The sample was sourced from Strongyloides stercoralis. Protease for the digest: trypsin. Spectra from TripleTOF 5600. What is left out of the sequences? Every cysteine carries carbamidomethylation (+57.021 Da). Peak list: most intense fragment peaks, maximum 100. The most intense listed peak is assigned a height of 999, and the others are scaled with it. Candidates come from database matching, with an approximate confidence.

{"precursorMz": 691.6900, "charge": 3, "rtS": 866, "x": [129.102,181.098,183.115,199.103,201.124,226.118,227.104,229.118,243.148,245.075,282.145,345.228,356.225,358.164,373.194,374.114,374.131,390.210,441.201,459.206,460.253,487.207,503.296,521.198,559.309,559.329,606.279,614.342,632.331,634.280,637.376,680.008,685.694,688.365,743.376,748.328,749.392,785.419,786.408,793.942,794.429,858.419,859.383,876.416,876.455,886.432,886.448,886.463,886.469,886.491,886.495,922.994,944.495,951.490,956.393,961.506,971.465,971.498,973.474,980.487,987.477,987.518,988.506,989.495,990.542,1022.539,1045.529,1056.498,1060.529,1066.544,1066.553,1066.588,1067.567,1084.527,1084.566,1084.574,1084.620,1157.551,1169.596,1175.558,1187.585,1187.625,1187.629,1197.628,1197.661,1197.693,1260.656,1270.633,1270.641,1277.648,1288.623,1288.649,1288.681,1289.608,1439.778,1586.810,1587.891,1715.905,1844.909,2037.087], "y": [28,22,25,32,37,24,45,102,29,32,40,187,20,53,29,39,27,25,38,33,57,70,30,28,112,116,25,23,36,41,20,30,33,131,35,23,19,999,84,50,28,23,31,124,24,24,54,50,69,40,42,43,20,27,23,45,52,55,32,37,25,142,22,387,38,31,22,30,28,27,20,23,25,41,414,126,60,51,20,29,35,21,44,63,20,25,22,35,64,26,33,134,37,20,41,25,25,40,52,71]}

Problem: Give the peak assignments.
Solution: 345.228 y3 +GLR | 460.253 y4 +D | 559.329 y5 +V | 688.365 y6 +E | 785.419 y7 +P | 886.463 y8 +T | 987.518 y9 +T | 1084.566 y10 +P | 1197.661 y11 +L | 1439.778 y13 +NK | 793.942 y14^2 +F | 1715.905 y15 +E | 1844.909 y16 +E | 922.994 y16^2 | 980.487 y17^2 +D | 229.118 b2 +LD | 358.164 b3 +E | 487.207 b4 +E | 634.280 b5 +F | 748.328 b6 +N | 876.416 b7 +K | 989.495 b8 +L | 1187.585 b10 +PT | 1288.649 b11 +T | 1066.553 y10-H2O | 971.465 y17-H2O^2 | 858.419 b7-H2O | 859.383 b7-NH3 | 971.498 b8-H2O | 1169.596 b10-H2O | 1270.633 b11-H2O | 201.124 a2 | 606.279 a5 | 961.506 a8 | 1260.656 a11 | 685.694 prec-H2O^3 | 227.104 int. PE | 243.148 int. NK | 441.201 int. PEVD

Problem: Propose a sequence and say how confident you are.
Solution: LDEEFNKLPTTPEVDGLR
Confidence in the match: 99%
Could also be: none in contention